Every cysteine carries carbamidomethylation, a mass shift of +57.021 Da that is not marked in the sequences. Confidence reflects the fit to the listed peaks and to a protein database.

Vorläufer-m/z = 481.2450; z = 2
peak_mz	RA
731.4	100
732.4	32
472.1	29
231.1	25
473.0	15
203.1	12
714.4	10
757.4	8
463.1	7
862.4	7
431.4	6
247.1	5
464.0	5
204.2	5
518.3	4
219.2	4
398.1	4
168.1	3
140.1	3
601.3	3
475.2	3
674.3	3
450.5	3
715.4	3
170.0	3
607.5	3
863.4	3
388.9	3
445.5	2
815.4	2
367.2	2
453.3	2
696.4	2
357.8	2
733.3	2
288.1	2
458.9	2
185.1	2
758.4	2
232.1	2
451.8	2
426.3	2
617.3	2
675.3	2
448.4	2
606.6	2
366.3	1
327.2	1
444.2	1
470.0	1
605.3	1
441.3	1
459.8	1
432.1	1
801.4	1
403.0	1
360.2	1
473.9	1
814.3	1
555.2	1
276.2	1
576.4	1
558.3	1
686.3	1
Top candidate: TEGGVEIEK [confident, 99%]
Modified residues: none; Share of listed intensity explained: 60%; Bond coverage: 4 of 8; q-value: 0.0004; Precursor neutral mass: 960.475 Da; Termini: one end was not made by the enzyme; Stretches of unproven order: T1-E2, G4-V5, E6-E8
Interpreted peaks: 731.4 (y7), 732.4 (y7 iso1), 472.1 (precursor-H2O 2+), 231.1 (b2), 203.1 (a2), 714.4 (y7-NH3), 518.3 (y4), 674.3 (y6), 715.4 (y7-NH3 iso1), 815.4 (b8), 675.3 (y6 iso1)

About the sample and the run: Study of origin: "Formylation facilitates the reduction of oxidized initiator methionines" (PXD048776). The sample was taken from Escherichia coli. Sample conditions: method: C18 nanoLC, Orbitrap Fusion Lumos, positive mode, DDA CID. Proteolysis was carried out with trypsin. Fragmentation by CID. Low-resolution MS/MS; allow 0.5 m/z on fragment masses.